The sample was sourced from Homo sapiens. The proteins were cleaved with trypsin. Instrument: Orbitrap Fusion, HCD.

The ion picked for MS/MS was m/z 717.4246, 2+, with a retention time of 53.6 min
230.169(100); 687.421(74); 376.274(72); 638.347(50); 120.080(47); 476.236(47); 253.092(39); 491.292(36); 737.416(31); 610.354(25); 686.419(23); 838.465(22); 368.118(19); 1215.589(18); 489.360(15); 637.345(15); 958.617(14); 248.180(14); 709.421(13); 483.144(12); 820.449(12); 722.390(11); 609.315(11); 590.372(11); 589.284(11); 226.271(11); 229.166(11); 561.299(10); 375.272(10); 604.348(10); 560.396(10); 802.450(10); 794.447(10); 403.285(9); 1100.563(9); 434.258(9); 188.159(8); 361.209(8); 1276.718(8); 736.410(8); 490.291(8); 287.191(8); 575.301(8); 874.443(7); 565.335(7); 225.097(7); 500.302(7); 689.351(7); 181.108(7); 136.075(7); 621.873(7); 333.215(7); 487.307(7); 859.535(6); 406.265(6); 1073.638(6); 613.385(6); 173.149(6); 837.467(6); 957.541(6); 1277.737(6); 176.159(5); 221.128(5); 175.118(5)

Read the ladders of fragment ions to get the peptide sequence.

The precursor, m/z 717.4246 with charge state 2+, has neutral mass 1432.835 Da.

y series, read from the C-terminus, starting from water plus a proton (19.018):
y1 376.274: +357.256 = K(+229.16)
y2 489.360: +113.086 = L/I
y3 560.396: +71.036 = A
y(n) 859.535: +299.139 = unidentified residues
y(n) 958.617: +99.082 = V
y(n) 1073.638: +115.021 = a mass that would fit D
Gap between the last y ion and the whole peptide (MH+): 360.20 = M with the terminal +229.16

Reading from the N-terminal end, the b series starts at a proton (1.007):
b1 361.209: +360.202 = M with the terminal +229.16
b2 476.236: +115.027 = a mass that would fit D
b3 575.301: +99.065 = V
b(n) 874.443: +299.142 = unidentified residues
Step from the last b ion to MH+ less water: 541.39 = unidentified residues

Putting the steps together: (+229.16)-M[gap 115.027]V[gap 299.142]ALK(+229.16). This is not a full sequence. I and L are not distinguished.

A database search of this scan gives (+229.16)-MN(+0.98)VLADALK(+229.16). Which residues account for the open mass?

- N(+0.98): calculated 115.027, observed 115.027
- LAD: calculated 299.148, observed 299.142
Calculated mass 1432.837 Da; observed 1432.835 Da.

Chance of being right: 99%
What each peak is:
| m/z | ion |
|---|---|
| 230.169 | whole tag |
| 333.215 | a1 |
| 361.209 | b1 |
| 376.274 | y1 |
| 476.236 | b2 |
| 489.360 | y2 |
| 560.396 | y3 |
| 575.301 | b3 |
| 859.535 | y6 |
| 874.443 | b6 |
| 958.617 | y7 |
| 1073.638 | y8 |